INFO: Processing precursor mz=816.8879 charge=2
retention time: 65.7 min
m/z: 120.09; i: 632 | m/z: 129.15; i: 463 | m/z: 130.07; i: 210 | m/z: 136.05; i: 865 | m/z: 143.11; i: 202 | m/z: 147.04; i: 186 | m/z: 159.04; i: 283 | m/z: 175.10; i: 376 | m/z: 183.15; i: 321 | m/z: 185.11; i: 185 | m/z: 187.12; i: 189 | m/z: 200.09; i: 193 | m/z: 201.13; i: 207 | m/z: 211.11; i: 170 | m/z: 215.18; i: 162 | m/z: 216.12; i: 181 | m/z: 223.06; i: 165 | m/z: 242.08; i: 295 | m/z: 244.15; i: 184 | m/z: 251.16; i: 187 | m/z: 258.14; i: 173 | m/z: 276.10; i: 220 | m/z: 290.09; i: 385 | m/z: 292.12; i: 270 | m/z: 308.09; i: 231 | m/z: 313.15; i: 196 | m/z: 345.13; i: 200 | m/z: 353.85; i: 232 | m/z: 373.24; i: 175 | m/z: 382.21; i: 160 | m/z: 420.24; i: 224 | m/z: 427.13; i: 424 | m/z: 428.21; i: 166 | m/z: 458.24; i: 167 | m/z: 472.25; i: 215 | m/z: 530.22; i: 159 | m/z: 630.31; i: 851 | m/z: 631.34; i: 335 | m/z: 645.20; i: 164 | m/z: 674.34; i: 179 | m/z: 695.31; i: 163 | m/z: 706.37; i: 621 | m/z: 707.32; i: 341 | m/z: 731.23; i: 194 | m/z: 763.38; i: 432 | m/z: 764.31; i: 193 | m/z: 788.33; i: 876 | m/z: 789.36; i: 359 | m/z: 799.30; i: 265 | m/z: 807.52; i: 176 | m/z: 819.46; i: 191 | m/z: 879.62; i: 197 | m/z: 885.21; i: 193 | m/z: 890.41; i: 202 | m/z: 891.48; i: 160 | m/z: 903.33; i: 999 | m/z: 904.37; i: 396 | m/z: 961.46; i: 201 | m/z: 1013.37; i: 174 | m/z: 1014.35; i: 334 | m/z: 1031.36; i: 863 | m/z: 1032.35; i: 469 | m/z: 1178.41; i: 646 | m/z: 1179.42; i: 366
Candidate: YSGFFQDGTPLTGSR
Estimated confidence: 99%
Precursor mass error: +2.0 ppm
Cleavages seen: 10 of 14
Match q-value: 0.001
Observed mass: 1631.761 Da
Order not fixed by the main ion series: Y1-S2, P10-L11, T12-S14
Ion assignments: y1 (175.10) | y4 (420.24) | y6 (630.31) | y7 (731.23) | y8 (788.33) | y9 (903.33) | y10 (1031.36) | y11 (1178.41) | b2 (251.16) | b3 (308.09) | y10-H2O (1013.37) | b3-H2O (290.09) | a2 (223.06) | a4 (427.13) | b8-NH3 or y9-H2O (885.21) | immonium F (120.09) | y6 13C (631.34) | y8 13C (789.36) | y9 13C (904.37) | y10 13C (1032.35) | y11 13C (1179.42)

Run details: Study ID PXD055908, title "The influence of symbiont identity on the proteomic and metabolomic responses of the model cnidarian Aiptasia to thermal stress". Origin (species): Exaiptasia diaphana. Conditions of this sample: material: host tissue fraction (symbionts removed). Proteins were proteolysed with trypsin. Instrument: Orbitrap Fusion Lumos (fragmentation by HCD). Fragment m/z values are accurate only to about 0.5.